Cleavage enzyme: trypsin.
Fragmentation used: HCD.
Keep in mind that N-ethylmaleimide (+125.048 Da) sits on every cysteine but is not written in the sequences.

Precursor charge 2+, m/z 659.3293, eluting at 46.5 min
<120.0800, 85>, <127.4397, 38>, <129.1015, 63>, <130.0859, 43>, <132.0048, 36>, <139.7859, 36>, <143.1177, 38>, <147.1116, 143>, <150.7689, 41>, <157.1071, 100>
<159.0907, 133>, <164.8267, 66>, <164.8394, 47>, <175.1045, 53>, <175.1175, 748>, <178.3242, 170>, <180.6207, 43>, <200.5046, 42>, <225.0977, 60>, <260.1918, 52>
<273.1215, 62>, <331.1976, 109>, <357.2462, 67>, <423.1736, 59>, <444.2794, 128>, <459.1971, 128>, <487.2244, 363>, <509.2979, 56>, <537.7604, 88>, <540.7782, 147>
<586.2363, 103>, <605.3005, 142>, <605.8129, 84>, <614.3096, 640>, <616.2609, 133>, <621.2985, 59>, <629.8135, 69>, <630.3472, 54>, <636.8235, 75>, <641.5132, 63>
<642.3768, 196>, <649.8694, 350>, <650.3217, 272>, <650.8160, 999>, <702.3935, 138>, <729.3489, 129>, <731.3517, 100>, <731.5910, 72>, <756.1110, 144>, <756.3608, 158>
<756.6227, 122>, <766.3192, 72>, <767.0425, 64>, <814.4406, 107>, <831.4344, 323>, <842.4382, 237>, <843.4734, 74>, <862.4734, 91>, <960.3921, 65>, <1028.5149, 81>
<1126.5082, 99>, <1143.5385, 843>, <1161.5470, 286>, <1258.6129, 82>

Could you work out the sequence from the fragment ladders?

The precursor's neutral mass is 1316.644 Da, given m/z 659.3293 and charge 2+.

Starting from water plus a proton (19.018), the y series reads from the C-terminus:
y1 175.1175: +156.0997 = R
y? 702.3935: +527.2760 = a gap, left open
y? 831.4344: +129.0409 = E
y? 1161.5470: +330.1126 = a gap, left open
From the last y ion to the whole peptide (MH+): 156.10 = R

In the b series, reading runs from the N-terminus and begins at a proton (1.007):
b? 487.2244: +486.2171 = a gap, left open
b? 616.2609: +129.0365 = E
b? 729.3489: +113.0880 = L/I
b? 842.4382: +113.0893 = L/I
b? 1028.5149: +186.0767 = W
b? 1143.5385: +115.0236 = D
The whole peptide (MH+ - H2O) lies 156.10 above the last b ion, matching R

Partial sequence: R[330.1126 Da]ELLWDR. L = Leu or Ile.

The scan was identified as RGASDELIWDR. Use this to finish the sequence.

- GASD: calculated 330.118, observed 330.1126
The whole peptide comes to 1316.647 Da, against 1316.644 measured.

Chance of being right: 99%
Annotation: 175.1175 -> y1 | 702.3935 -> y5 | 831.4344 -> y6 | 1161.5470 -> y10 | 487.2244 -> b5 | 616.2609 -> b6 | 729.3489 -> b7 | 842.4382 -> b8 | 1028.5149 -> b9 | 1143.5385 -> b10 | 157.1071 -> y1-H2O | 273.1215 -> y2-NH3 | 459.1971 -> y3-NH3 | 1126.5082 -> b10-NH3 | 814.4406 -> a8 | 650.3217 -> precursor-H2O++ | 650.8160 -> precursor-NH3++ | 159.0907 -> imm W